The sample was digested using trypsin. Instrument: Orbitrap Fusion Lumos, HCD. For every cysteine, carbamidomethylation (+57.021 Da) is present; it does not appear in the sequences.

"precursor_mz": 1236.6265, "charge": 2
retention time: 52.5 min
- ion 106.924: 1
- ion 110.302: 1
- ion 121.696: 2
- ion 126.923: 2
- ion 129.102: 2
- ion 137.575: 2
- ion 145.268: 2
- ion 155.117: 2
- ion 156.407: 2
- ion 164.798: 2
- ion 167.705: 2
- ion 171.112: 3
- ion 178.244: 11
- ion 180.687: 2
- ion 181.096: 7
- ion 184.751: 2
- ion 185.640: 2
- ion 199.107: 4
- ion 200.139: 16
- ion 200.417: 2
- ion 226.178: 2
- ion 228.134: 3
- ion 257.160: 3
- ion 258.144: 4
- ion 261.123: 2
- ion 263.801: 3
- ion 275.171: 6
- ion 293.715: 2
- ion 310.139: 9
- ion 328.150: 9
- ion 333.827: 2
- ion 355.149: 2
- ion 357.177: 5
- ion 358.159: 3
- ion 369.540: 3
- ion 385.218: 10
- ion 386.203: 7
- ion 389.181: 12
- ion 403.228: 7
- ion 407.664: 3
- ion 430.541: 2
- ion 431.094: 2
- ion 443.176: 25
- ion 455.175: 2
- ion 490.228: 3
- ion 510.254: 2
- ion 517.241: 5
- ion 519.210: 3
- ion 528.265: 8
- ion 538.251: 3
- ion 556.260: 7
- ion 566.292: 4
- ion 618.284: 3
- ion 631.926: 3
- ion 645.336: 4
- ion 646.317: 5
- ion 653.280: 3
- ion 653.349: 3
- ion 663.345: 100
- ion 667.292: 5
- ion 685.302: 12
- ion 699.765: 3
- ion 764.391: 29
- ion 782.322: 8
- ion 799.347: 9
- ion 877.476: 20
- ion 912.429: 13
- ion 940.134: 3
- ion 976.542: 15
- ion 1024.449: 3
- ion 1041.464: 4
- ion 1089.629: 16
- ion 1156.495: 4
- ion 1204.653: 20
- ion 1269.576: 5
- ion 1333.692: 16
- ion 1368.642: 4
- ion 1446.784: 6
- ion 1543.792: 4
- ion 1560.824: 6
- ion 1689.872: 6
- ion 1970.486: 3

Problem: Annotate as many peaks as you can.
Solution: 275.171 is y2, 403.228 is y3, 566.292 is y4, 663.345 is y5, 764.391 is y6, 877.476 is y7, 976.542 is y8, 1089.629 is y9, 1204.653 is y10, 1333.692 is y11, 1446.784 is y12, 1560.824 is y13, 1689.872 is y14, 228.134 is b2, 912.429 is b8, 129.102 is y1-18, 257.160 is y2-18, 258.144 is y2-17, 385.218 is y3-18, 386.203 is y3-17, 646.317 is y5-17, 1543.792 is y13-17, 538.251 is b5-17, 653.280 is b6-17, 200.139 is a2, 171.112 is int(PT-28), 181.096 is int(PT-18), 199.107 is int(PT), 261.123 is int(PY), 310.139 is int(PTE-18), 328.150 is int(PTE), 357.177 is int(LEN), 358.159 is int(EDL), 389.181 is int(PYQ), 443.176 is int(PTED), 490.228 is int(TPYQ), 517.241 is int(PYQQ), 556.260 is int(PTEDL), 685.302 is int(PTEDLE)

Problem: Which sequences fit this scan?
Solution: NIPTEDLENLEN[Deamidated]LVLTPYQQK - 0.99